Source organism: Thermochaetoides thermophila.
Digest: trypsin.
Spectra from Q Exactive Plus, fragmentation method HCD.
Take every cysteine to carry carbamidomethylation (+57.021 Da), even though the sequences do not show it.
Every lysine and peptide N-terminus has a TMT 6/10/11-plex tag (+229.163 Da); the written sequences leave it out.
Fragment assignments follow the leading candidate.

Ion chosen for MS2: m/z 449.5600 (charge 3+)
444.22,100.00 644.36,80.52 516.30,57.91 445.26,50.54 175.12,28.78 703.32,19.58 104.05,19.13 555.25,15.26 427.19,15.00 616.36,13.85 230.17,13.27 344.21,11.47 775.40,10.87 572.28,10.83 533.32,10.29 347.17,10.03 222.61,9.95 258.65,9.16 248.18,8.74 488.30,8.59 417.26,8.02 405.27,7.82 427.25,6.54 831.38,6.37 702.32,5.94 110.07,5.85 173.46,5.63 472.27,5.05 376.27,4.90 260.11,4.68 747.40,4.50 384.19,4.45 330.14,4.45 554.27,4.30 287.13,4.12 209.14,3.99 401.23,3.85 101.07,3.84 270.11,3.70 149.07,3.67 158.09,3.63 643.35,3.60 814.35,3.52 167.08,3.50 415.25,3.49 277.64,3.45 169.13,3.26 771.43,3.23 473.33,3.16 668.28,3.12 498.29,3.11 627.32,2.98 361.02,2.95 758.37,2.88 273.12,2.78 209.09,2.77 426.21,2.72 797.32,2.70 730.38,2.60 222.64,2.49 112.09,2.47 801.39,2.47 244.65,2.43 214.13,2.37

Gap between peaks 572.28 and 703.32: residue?
Delta = 131.04; match: methionine (M) (residue mass 131.04).

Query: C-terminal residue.
Arginine [R].

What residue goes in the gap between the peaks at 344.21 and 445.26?
A residue mass of 101.05, that of threonine (T), matches the observed gap of 101.05.

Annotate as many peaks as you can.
[(175.12, "y1+"), (347.17, "y3+"), (444.22, "y4+"), (222.61, "y4++"), (572.28, "y5+"), (703.32, "y6+"), (831.38, "y7+"), (344.21, "b1+"), (445.26, "b2+"), (516.30, "b3+"), (644.36, "b4+"), (775.40, "b5+"), (158.09, "y1-NH3+"), (273.12, "y2-NH3+"), (330.14, "y3-NH3+"), (426.21, "y4-H2O+"), (427.19, "y4-NH3+"), (554.27, "y5-H2O+"), (555.25, "y5-NH3+"), (277.64, "y5-H2O++"), (814.35, "y7-NH3+"), (427.25, "b2-H2O+"), (498.29, "b3-H2O+"), (627.32, "b4-NH3+"), (758.37, "b5-NH3+"), (417.26, "a2+"), (488.30, "a3+"), (616.36, "a4+"), (747.40, "a5+"), (260.11, "QM internal"), (270.11, "PGD internal"), (101.07, "imm. Q"), (104.05, "imm. M"), (112.09, "imm. R-NH3"), (230.17, "tag ion")]

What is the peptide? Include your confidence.
NTAQMQPGDR (0.99)